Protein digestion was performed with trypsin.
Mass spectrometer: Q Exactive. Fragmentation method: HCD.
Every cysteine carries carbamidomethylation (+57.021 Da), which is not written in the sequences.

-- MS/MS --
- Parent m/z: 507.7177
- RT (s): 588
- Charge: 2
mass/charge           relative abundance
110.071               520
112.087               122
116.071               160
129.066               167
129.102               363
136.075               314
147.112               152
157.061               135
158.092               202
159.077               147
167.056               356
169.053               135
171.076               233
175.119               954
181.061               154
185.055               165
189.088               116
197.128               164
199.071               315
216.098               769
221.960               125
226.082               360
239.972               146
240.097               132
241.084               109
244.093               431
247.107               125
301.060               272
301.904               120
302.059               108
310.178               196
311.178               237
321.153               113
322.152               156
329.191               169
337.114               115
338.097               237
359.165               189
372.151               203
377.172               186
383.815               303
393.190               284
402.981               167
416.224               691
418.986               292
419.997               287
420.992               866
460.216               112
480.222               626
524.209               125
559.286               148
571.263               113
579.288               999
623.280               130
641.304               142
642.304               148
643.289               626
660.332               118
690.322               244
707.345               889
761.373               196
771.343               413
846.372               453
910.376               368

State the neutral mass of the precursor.
Evaluating 2 × (m/z − 1.00728) gives 1013.421 Da.

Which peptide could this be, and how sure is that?
1. NEQYSAM[Oxidation]R - near certain

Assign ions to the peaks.
Imm-R-NH3 (112.087) | Imm-Y (136.075) | y1-NH3 (158.092) | y1 (175.119) | a2 (216.098) | b2-H2O (226.082) | b2 (244.093) | y2 (322.152) | y3-CH4SO (329.191) | b3 (372.151) | y6-H2O++ (377.172) | y3 (393.190) | y4-CH4SO (416.224) | y4 (480.222) | y5-CH4SO (579.288) | y5 (643.289) | y6-CH4SO (707.345) | y6 (771.343)

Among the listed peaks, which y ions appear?
y1, y2, y3, y4, y5 and y6.

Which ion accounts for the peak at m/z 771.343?
At m/z 771.343 the ion is y6, which denotes the last 6 residues (QYSAMR), charge 1+.

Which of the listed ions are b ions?
b2 and b3.